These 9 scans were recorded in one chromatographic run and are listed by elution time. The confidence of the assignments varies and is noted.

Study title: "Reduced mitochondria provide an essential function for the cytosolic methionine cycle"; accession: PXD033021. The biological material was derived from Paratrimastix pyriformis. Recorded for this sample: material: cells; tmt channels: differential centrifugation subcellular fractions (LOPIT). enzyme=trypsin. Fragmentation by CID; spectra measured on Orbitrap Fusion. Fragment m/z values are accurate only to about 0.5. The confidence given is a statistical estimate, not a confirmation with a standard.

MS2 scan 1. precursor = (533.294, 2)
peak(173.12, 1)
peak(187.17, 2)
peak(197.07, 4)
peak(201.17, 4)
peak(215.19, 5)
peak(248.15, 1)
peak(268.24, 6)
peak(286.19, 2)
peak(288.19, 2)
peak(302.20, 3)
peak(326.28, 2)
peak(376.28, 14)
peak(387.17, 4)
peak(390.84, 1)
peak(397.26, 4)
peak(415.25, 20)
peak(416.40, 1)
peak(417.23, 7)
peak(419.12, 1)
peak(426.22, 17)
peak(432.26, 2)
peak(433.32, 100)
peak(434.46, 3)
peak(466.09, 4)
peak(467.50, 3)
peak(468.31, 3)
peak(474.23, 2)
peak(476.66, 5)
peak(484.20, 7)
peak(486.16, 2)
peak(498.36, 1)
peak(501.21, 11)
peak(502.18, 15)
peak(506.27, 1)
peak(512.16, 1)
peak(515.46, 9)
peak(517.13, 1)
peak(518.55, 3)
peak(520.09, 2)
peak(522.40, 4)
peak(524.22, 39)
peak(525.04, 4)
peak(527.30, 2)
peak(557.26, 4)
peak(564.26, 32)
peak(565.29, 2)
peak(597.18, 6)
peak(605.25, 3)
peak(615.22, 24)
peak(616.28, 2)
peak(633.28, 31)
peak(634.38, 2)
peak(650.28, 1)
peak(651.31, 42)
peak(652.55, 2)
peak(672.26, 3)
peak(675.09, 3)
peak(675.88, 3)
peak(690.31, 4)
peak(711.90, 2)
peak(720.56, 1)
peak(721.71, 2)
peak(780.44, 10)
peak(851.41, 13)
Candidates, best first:
  LTAESMGK[+229.1629]: high
Modified residues: a TMT 6/10/11-plex tag on K8 | Chemical formula: C42[13C]4H81N10[15N]O15S | Intensity explained: 79% | Protein's organism: Paratrimastix pyriformis | Measured neutral mass: 1064.573 Da
Ion assignments: 433.32: y(2), 651.31: y(4), 524.22: precursor-18(2+), 564.26: y(3), 633.28: b(6), 615.22: b(6)-18, 415.25: b(4), 426.22: y(6)(2+), 502.18: b(5), 376.28: y(1), 851.41: y(6), 780.44: y(5), 484.20: b(5)-18, 268.24: b(3)-18, 215.19: b(2), 387.17: a(4), 690.31: b(7), 397.26: b(4)-18, 197.07: b(2)-18, 434.46: y(2) M+1, 605.25: a(6), 672.26: b(7)-18, 326.28: y(4)(2+), 286.19: b(3), 474.23: a(5), 616.28: b(6)-18 M+1, 565.29: y(3) M+1, 416.40: b(4) M+1

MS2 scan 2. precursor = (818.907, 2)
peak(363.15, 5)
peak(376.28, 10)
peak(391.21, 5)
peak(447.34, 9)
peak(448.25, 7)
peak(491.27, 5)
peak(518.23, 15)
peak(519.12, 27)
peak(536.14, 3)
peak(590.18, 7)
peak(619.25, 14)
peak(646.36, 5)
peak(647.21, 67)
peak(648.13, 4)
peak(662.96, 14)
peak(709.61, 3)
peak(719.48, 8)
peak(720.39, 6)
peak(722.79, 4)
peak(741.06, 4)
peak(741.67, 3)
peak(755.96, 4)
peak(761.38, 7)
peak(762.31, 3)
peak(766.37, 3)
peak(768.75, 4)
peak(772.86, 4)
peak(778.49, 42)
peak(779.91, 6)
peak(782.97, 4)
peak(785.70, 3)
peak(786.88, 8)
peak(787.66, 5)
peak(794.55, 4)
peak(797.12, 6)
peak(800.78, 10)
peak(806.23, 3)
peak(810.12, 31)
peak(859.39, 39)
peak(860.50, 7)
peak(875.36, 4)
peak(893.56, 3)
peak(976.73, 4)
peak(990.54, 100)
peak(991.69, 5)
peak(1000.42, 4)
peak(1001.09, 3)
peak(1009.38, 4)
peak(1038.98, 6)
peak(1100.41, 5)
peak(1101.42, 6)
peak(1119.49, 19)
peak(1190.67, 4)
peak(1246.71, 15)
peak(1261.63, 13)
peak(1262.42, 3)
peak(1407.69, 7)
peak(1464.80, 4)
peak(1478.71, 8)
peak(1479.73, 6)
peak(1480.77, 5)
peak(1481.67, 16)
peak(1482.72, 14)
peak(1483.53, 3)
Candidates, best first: not identified
Measured neutral mass: 1635.799 Da

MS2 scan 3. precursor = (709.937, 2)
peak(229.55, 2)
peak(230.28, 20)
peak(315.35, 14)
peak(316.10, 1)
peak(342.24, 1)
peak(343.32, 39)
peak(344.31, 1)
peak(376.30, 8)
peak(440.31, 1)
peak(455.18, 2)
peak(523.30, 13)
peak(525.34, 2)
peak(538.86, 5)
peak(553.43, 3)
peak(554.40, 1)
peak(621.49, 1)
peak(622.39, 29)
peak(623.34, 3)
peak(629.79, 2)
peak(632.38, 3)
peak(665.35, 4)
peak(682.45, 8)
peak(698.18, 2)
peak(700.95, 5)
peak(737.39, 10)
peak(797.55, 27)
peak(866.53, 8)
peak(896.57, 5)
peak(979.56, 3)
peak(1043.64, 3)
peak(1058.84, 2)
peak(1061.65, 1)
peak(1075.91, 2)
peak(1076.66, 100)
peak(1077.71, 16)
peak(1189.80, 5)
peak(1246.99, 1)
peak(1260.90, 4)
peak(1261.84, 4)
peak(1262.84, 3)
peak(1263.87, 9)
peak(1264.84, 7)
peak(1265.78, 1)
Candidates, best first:
  [+229.1629]-LPIQ[+0.9840]DVFK[+229.1629]: high
Modified residues: a TMT 6/10/11-plex tag on the N-terminus, deamidation on Q4 and a TMT 6/10/11-plex tag on K8 | Chemical formula: C62[13C]8H113N11[15N]2O17 | Intensity explained: 80% | Measured neutral mass: 1417.859 Da
Ion assignments: 1076.66: y(7), 343.32: b(1), 622.39: y(3), 797.55: b(5), 1077.71: y(7) M+1, 315.35: a(1), 523.30: y(2), 737.39: y(4), 376.30: y(1), 682.45: b(4), 866.53: y(5), 700.95: precursor-18(2+), 896.57: b(6), 538.86: y(7)(2+), 665.35: b(4)-17, 1043.64: b(7), 553.43: b(3), 623.34: y(3) M+1, 979.56: y(6), 440.31: b(2), 554.40: b(3) M+1

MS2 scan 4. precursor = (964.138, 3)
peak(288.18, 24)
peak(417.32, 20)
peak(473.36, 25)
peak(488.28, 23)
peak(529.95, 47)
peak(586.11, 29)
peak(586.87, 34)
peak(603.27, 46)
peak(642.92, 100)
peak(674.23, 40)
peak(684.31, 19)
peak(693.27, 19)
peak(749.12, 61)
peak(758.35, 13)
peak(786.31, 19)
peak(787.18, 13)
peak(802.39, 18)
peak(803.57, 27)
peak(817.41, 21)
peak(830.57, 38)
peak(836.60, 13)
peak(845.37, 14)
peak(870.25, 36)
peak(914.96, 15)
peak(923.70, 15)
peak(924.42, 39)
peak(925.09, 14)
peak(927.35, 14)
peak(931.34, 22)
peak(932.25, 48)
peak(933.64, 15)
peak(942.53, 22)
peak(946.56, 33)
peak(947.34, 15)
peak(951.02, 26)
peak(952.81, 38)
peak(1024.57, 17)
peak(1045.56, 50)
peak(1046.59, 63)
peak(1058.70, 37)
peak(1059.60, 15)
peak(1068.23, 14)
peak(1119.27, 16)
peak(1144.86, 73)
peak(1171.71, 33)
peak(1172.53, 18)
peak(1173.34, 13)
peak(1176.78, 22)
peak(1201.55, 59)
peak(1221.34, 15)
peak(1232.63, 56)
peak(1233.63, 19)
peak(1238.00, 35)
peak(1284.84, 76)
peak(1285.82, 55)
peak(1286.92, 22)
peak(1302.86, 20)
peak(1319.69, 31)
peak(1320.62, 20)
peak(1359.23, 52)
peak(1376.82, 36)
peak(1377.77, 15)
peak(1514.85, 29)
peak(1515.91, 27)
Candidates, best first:
  [+229.1629]-AVGDNMLQLITEGSGEDEQADAELR: high
Modified residues: a TMT 6/10/11-plex tag on the N-terminus | Chemical formula: C116[13C]4H197N32[15N]O47S | Intensity explained: 44% | Protein's organism: Paratrimastix pyriformis | Measured neutral mass: 2889.392 Da
Ion assignments: 1284.84: b(10), 1144.86: b(20)(2+), 1046.59: y(9), 749.12: b(12)-18(2+), 1232.63: y(11), 1285.82: b(10) M+1, 603.27: y(5), 1058.70: b(8), 1376.82: y(13), 1238.00: b(22)(2+), 1171.71: b(9), 1319.69: y(12), 1514.85: b(12), 1515.91: b(12) M+1, 288.18: y(2), 488.28: y(4), 817.41: b(6), 1320.62: y(12) M+1, 417.32: y(3), 1233.63: y(11) M+1, 802.39: y(7), 1172.53: b(9) M+1, 1059.60: b(8) M+1, 1377.77: y(13) M+1, 758.35: b(12)(2+)

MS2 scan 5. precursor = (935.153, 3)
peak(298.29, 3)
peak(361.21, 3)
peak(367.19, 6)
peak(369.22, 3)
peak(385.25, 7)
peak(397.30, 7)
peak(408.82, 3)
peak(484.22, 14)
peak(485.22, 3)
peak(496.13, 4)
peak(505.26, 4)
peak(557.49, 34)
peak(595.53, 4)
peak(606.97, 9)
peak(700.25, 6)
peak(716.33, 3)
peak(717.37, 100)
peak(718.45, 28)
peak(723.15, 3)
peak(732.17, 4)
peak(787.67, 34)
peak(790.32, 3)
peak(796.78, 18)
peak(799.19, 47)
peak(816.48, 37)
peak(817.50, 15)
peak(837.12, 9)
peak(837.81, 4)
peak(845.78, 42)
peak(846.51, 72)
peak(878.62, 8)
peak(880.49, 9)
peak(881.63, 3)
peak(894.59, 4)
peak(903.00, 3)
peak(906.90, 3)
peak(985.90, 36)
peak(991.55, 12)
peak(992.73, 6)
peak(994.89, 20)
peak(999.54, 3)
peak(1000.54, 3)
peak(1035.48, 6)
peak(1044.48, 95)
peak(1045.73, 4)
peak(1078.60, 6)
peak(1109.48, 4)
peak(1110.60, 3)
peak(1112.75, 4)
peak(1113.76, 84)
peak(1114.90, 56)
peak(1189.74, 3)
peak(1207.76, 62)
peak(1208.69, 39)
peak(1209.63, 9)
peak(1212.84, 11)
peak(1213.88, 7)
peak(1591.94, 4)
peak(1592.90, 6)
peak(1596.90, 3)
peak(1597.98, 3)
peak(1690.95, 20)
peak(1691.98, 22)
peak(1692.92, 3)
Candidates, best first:
  [+229.1629]-MPDFSALSQ[+0.9840]PGTEVPSLVPDEK[+229.1629]: fairly high
Modified residues: a TMT 6/10/11-plex tag on the N-terminus, deamidation on Q9 and a TMT 6/10/11-plex tag on K22 | Chemical formula: C119[13C]8H201N25[15N]2O41S | Intensity explained: 82% | Protein's organism: Paratrimastix pyriformis | Measured neutral mass: 2802.437 Da
Ion assignments: 717.37: y(4), 1044.48: b(18)(2+), 1113.76: y(8), 1207.76: b(9), 1114.90: y(8) M+1, 799.19: y(13)(2+), 845.78: b(14)(2+), 1208.69: b(9) M+1, 816.48: y(5), 985.90: b(17)-18(2+), 557.49: y(8)(2+), 787.67: b(13)-18(2+), 718.45: y(4) M+1, 1691.98: b(14) M+1, 994.89: b(17)(2+), 1690.95: b(14), 796.78: b(13)(2+), 817.50: y(5) M+1, 991.55: b(7), 1212.84: y(9), 837.12: b(14)-18(2+), 606.97: y(9)(2+), 878.62: b(6), 1213.88: y(9) M+1, 992.73: b(7) M+1, 1078.60: b(8), 1591.94: b(13), 505.26: y(2), 732.17: b(12)(2+), 894.59: b(15)(2+), 723.15: b(12)-18(2+), 408.82: y(5)(2+), 1189.74: b(9)-18, 361.21: b(1), 1597.98: y(13) M+1, 1596.90: y(13)

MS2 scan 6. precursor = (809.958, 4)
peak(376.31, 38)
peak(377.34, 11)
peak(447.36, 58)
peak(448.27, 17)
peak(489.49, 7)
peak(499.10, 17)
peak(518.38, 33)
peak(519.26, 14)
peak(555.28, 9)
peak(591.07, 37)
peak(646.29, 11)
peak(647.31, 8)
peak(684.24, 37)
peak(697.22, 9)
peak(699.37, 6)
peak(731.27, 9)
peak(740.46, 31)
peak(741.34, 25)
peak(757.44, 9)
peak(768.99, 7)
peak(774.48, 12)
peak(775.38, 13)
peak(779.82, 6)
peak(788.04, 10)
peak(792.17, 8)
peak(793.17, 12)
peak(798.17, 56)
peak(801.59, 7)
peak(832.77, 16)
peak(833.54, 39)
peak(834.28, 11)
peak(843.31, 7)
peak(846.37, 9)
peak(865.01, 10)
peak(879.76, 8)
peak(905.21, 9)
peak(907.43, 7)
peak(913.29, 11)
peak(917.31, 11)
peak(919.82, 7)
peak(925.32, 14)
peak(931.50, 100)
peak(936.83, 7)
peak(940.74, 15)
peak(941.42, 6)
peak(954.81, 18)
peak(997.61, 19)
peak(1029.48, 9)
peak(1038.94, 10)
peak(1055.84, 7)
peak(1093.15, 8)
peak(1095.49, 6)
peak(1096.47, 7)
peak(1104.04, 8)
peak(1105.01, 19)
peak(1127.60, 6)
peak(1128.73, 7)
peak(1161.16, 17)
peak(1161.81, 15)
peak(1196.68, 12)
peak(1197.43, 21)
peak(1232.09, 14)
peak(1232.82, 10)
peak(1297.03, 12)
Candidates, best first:
  [+229.1629]-HTLN[+0.9840]ATQIAWINAGSALTLIAAEQAAK[+229.1629]: low
  [+229.1629]-HTLNATQ[+0.9840]IAWINAGSALTLIAAEQAAK[+229.1629]: very low
The doubt is over which residue is modified.
Measured neutral mass: 3235.803 Da
Ion assignments for the first candidate: 931.50: b(16)-18(2+), 447.36: y(2), 376.31: y(1), 591.07: b(9)(2+), 684.24: b(10)(2+), 518.38: y(3), 740.46: b(11)(2+), 448.27: y(2) M+1, 499.10: b(7)(2+), 940.74: b(16)(2+), 519.26: y(3) M+1, 1232.09: b(22)(2+), 775.38: y(5), 646.29: y(4), 917.31: y(7), 377.34: y(1) M+1, 555.28: b(8)(2+), 1029.48: y(18)(2+), 846.37: y(6), 905.21: b(15)(2+), 757.44: y(5)-18, 879.76: y(16)(2+), 1104.04: b(19)(2+), 1055.84: y(19)-18(2+)

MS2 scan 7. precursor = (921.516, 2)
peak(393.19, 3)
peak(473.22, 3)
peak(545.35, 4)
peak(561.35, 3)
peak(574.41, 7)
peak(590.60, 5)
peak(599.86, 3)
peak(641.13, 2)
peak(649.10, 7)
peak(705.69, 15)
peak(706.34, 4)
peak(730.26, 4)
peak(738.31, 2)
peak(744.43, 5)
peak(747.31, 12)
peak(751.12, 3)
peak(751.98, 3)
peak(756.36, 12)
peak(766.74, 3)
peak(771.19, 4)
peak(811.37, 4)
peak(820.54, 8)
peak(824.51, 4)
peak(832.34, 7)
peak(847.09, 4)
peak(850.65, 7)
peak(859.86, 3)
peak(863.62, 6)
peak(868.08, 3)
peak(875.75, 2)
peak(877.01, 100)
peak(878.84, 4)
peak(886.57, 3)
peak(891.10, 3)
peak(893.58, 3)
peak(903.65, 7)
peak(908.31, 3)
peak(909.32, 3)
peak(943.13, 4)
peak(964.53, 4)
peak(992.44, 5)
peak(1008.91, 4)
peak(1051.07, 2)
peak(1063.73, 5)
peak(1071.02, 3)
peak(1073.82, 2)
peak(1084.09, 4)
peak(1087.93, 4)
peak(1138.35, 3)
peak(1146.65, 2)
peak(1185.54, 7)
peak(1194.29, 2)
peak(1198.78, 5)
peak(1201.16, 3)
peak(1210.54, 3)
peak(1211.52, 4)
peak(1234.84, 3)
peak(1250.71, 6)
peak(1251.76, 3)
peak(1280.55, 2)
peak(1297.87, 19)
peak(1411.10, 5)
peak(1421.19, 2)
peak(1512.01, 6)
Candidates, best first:
  [+229.1629]-YSTGLVNSFVLTQLA: high
Modified residues: a TMT 6/10/11-plex tag on the N-terminus | Chemical formula: C82[13C]4H137N18[15N]O25 | Intensity explained: 11% | Protein's organism: Paratrimastix pyriformis | Measured neutral mass: 1841.017 Da
Ion assignments: 1297.87: b(10), 850.65: b(6), 1512.01: b(12), 1198.78: b(9), 545.35: y(5), 1073.82: y(10)-18

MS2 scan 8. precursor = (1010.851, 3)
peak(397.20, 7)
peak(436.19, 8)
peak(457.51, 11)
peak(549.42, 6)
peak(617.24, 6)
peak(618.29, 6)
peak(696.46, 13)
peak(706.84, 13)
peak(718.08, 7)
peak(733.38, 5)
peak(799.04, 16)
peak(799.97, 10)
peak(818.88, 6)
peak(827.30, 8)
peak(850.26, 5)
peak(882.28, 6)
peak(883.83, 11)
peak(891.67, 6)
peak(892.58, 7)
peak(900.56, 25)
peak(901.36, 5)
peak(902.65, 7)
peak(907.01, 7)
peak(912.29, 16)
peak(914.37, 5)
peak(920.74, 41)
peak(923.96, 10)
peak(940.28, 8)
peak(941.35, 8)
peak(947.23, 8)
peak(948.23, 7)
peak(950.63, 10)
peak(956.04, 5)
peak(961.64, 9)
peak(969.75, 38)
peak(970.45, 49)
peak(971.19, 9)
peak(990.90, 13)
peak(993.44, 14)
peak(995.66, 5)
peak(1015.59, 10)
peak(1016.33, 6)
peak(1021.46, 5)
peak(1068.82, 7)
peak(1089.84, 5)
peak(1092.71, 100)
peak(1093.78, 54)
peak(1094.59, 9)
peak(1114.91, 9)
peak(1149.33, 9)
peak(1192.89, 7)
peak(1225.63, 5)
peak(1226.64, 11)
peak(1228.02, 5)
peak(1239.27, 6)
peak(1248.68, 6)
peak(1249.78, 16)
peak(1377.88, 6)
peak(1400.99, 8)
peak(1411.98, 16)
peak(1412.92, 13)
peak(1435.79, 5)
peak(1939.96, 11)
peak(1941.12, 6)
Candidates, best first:
  [+229.1629]-VQC[+57.0215]PSVDPLWNAGEGVPIDAFLFGGR: high
Modified residues: a TMT 6/10/11-plex tag on the N-terminus and carbamidomethylation on C3 | Chemical formula: C135[13C]4H209N34[15N]O39S | Intensity explained: 51% | Protein's organism: Paratrimastix pyriformis | Measured neutral mass: 3029.531 Da
Ion assignments: 1092.71: y(10), 1093.78: y(10) M+1, 970.45: b(16)(2+), 920.74: b(15)(2+), 900.56: b(6), 799.04: b(12)(2+), 1411.98: b(10), 696.46: y(6), 1412.92: b(10) M+1, 457.51: b(2), 1015.59: b(7), 827.30: b(13)(2+), 436.19: y(4), 718.08: y(14)(2+), 549.42: y(5), 1248.68: y(12), 1377.88: y(13), 1225.63: b(9), 995.66: y(9), 901.36: b(6) M+1

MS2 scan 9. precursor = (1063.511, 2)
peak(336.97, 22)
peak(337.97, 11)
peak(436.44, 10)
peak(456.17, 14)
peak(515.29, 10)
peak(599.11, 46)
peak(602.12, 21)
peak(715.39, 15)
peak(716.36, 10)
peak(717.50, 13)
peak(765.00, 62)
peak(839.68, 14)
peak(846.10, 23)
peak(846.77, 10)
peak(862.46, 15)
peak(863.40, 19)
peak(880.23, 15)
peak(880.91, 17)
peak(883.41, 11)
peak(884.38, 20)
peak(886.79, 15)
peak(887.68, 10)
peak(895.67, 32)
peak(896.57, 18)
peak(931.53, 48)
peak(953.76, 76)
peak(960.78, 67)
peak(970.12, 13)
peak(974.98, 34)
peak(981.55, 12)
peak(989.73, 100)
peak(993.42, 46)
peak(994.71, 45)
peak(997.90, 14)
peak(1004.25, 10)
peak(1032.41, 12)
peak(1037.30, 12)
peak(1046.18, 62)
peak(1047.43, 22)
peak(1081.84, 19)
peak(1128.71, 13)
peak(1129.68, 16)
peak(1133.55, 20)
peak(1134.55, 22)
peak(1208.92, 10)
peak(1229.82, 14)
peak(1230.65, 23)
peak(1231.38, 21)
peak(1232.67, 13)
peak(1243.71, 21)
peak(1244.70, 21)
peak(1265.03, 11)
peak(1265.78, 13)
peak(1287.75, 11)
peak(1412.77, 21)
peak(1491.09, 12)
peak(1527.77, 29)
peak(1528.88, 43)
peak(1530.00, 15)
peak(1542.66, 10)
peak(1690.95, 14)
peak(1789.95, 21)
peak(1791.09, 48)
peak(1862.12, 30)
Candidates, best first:
  [+229.1629]-DLGSIFMSYGNIYVASC[+57.0215]: high
Modified residues: a TMT 6/10/11-plex tag on the N-terminus and carbamidomethylation on C17 | Chemical formula: C92[13C]4H145N20[15N]O29S2 | Intensity explained: 25% | Measured neutral mass: 2125.007 Da
Ion assignments: 1046.18: y(9), 599.11: y(5), 993.42: b(7), 1527.77: b(12), 336.97: y(3), 1243.71: b(9), 1789.95: b(14), 602.12: b(4), 1244.70: b(9) M+1, 1133.55: y(10), 715.39: b(5), 862.46: b(6), 1690.95: b(13), 883.41: y(8), 515.29: b(3)